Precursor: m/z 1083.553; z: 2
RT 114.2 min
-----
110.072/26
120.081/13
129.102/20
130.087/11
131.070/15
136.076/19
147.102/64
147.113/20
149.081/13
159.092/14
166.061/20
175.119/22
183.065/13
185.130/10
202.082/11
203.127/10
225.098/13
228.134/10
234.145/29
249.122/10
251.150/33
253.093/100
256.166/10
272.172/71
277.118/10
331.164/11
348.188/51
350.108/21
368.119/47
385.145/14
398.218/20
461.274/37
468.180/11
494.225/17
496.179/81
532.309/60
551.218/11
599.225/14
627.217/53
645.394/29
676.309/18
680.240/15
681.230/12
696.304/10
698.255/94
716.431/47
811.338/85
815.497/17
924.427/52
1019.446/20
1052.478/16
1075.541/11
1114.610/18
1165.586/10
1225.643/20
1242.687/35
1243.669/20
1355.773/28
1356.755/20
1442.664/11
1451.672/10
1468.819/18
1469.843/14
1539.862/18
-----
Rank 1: DHDQMALIQNNAVALALNSK [confident, 99%]
Mods: none | Bonds covered: 16 of 19 | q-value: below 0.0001 | From protein: Ion transport domain-containing protein (CHLRE_10g434600v5, A0A2K3DA34) | Residues: 1222-1241 | Taxon: Chlamydomonas reinhardtii | Observed mass: 2165.091 Da | Residues the ladder does not order: D1-H2, N10-A12
Explained peaks:
-----
110.072/26 [immonium H]
120.081/13 [?]
129.102/20 [y1-H2O]
130.087/11 [y1-NH3]
131.070/15 [?]
136.076/19 [?]
147.102/64 [?]
147.113/20 [y1]
149.081/13 [?]
159.092/14 [?]
166.061/20 [?]
175.119/22 [?]
183.065/13 [?]
185.130/10 [internal AL]
202.082/11 [internal NS]
203.127/10 [?]
225.098/13 [a2]
228.134/10 [internal LN]
234.145/29 [y2]
249.122/10 [?]
251.150/33 [?]
253.093/100 [b2]
256.166/10 [internal ALA]
272.172/71 [?]
277.118/10 [?]
331.164/11 [y3-NH3]
348.188/51 [y3]
350.108/21 [b3-H2O]
368.119/47 [b3]
385.145/14 [?]
398.218/20 [?]
461.274/37 [y4]
468.180/11 [a4]
494.225/17 [?]
496.179/81 [b4]
532.309/60 [y5]
551.218/11 [?]
599.225/14 [a5]
627.217/53 [b5]
645.394/29 [y6]
676.309/18 [b12^2]
680.240/15 [b6-H2O]
681.230/12 [b6-NH3]
696.304/10 [?]
698.255/94 [b6]
716.431/47 [y7]
811.338/85 [b7]
815.497/17 [y8]
924.427/52 [b8]
1019.446/20 [?]
1052.478/16 [b9]
1075.541/11 [?]
1114.610/18 [y11]
1165.586/10 [?]
1225.643/20 [y12-NH3]
1242.687/35 [y12]
1243.669/20 [?]
1355.773/28 [y13]
1356.755/20 [?]
1442.664/11 [?]
1451.672/10 [?]
1468.819/18 [?]
1469.843/14 [?]
1539.862/18 [?]
-----

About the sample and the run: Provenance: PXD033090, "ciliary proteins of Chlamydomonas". Sample from Chlamydomonas reinhardtii. Sample details: strain: 21gr (CC-1690, mt+); genotype: wild type; material: cilia. Protease for the digest: trypsin. Acquired on Q Exactive HF with HCD.